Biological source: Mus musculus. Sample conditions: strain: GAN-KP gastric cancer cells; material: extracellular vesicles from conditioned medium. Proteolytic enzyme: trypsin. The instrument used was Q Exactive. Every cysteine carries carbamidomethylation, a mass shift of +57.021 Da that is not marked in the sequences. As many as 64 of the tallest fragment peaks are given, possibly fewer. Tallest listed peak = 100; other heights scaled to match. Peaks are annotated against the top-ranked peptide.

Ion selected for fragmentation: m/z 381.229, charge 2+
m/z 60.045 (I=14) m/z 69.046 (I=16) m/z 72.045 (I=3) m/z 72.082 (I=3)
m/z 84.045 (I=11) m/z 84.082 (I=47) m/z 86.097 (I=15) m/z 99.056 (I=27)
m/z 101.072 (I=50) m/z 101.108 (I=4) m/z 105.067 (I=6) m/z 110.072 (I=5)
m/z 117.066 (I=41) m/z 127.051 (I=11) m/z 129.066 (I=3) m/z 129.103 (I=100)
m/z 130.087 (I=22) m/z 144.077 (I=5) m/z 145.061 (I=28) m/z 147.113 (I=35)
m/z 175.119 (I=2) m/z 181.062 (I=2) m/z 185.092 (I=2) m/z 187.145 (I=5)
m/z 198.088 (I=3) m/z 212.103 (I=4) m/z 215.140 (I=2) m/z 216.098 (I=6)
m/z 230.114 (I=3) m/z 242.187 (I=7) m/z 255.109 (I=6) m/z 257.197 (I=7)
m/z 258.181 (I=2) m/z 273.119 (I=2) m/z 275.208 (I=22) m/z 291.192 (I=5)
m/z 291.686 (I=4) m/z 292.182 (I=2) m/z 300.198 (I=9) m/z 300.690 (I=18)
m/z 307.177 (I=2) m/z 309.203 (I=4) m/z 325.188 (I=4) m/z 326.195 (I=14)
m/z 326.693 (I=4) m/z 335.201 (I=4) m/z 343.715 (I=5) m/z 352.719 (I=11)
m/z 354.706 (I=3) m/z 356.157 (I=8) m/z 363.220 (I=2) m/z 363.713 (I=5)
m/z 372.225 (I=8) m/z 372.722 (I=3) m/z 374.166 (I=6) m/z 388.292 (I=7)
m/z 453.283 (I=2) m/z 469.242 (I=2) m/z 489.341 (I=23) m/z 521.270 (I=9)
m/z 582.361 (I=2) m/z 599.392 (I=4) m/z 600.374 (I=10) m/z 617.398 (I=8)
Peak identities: 60.045: imm(S), 84.045: imm(Q-NH3), 84.082: imm(K-NH3), 86.097: imm(L/I), 101.072: imm(Q), 101.108: imm(K), 117.066: a2, 127.051: b2-H2O, 129.103: y1-H2O, 130.087: y1-NH3, 145.061: b2, 147.113: y1, 187.145: internal TI-CO, 198.088: internal SQ-H2O, 212.103: internal QT-H2O, 215.140: internal TI, 216.098: internal SQ, 230.114: internal QT, 242.187: internal IK, 255.109: b3-H2O, 257.197: y2-H2O, 258.181: y2-NH3, 273.119: b3, 275.208: y2, 300.198: y5-H2O^2+, 300.690: y5-NH3^2+, 309.203: y5^2+, 343.715: y6-H2O^2+, 352.719: y6^2+, 356.157: b4-H2O, 372.225: precursor-H2O^2+, 374.166: b4, 388.292: y3, 469.242: b5-H2O, 489.341: y4, 599.392: y5-H2O, 600.374: y5-NH3, 617.398: y5
Candidate sequences:
1) GSQTIKK: almost certain
Monoisotopic mass: 760.4443 Da; Matched intensity: 81%; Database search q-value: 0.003; Precursor neutral mass: 760.443 Da